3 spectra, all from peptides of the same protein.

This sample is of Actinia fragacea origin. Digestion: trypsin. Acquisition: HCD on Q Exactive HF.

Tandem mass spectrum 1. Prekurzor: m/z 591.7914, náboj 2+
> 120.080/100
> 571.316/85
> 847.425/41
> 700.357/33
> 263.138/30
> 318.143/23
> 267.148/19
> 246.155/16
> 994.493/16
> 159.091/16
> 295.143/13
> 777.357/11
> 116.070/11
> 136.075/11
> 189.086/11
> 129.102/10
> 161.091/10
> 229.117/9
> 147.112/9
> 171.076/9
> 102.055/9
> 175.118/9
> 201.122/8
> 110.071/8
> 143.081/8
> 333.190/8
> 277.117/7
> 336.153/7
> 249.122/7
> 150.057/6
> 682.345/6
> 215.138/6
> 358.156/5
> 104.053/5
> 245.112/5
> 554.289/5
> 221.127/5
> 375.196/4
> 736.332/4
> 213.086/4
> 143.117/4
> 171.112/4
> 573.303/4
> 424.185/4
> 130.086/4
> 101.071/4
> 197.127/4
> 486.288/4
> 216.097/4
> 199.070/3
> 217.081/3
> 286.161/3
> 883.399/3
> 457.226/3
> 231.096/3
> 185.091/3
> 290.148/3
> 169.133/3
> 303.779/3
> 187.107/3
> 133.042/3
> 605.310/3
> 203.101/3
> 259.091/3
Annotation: y1 (175.12), y2 (246.16), y3 (375.20), y5 (571.32), y5^2 (286.16), y6 (700.36), y7 (847.43), y8 (994.49), b2 (189.09), b3 (336.15), y5-NH3 (554.29), y6-H2O (682.35), b2-H2O (171.08), b3-H2O (318.14), a2 (161.09), int. PV-CO (169.13), int. PV (197.13), int. VE-CO (201.12), int. TF-CO (221.13), int. VE (229.12), int. TF (249.12), int. FF-CO (267.15), int. FE (277.12), int. FF (295.14), int. FFE (424.19), immonium E (102.06), immonium F (120.08)
Candidate: STFFEPVEAR - near certain

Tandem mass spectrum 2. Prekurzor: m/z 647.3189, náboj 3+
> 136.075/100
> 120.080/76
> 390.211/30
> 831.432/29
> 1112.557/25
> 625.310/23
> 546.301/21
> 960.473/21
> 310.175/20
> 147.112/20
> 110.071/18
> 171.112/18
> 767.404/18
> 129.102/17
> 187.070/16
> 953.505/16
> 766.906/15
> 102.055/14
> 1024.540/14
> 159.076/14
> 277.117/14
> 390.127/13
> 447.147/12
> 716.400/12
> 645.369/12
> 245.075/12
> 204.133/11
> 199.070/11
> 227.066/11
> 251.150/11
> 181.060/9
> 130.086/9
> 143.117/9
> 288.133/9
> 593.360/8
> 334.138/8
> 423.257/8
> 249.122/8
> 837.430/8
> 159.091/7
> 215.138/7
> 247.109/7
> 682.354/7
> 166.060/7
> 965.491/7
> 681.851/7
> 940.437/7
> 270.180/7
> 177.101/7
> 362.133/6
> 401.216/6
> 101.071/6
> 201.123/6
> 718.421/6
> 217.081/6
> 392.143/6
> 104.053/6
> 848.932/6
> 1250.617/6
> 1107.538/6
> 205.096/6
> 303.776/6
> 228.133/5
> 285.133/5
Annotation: y1 (147.11), y2 (310.18), y3 (423.26), y5 (593.36), y7 (837.43), y8 (965.49), y9 (1112.56), y10^2 (625.31), y11^2 (681.85), y13^2 (766.91), b2 (245.08), y1-H2O (129.10), y1-NH3 (130.09), b2-H2O (227.07), b3-H2O (390.13), b4-H2O (447.15), a1 (102.06), a2 (217.08), int. GL-CO (143.12), int. GL (171.11), int. IH (251.15), int. HF (285.13), immonium Q (101.07), immonium H (110.07), immonium F (120.08), immonium Y (136.08), y11^2 isotope (682.35), y13^2 isotope (767.40)
Candidate: EDYGLIHFQEDGLLYK - near certain

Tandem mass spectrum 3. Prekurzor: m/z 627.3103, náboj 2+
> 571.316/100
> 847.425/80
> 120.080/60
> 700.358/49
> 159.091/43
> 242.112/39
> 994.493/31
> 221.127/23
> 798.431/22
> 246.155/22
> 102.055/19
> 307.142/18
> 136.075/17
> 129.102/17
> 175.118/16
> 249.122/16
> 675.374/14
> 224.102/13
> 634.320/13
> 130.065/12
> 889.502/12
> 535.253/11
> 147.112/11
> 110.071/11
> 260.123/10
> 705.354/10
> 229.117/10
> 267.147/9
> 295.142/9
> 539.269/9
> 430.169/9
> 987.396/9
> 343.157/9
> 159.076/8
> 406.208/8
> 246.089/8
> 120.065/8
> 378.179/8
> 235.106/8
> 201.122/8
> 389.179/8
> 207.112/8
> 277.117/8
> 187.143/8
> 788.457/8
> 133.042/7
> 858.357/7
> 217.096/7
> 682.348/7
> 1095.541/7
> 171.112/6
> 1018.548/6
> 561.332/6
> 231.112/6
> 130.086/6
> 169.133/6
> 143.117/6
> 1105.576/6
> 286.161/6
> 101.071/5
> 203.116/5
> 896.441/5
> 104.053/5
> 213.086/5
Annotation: y1 (175.12), y2 (246.16), y5 (571.32), y5^2 (286.16), y6 (700.36), y7 (847.43), y8 (994.49), y9 (1095.54), b2 (159.08), b3 (260.12), y6-H2O (682.35), y9-H2O^2 (539.27), b3-H2O (242.11), b4-H2O (389.18), int. VE-CO (201.12), int. TF-CO (221.13), int. VE (229.12), int. TF-H2O (231.11), int. TF (249.12), int. FF-CO (267.15), int. FE (277.12), int. FF (295.14), immonium E (102.06), immonium F (120.08)
Candidate: ASTFFEPVEAR - near certain

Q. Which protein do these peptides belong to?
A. Aminopeptidase (LOC116303099, A0A6P8IPN2, Actinia tenebrosa).

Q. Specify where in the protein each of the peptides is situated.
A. ASTFFEPVEAR (222-232), STFFEPVEAR (223-232), EDYGLIHFQEDGLLYK (363-378).

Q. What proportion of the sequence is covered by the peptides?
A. Covered: 27 of 778 residues = 3%.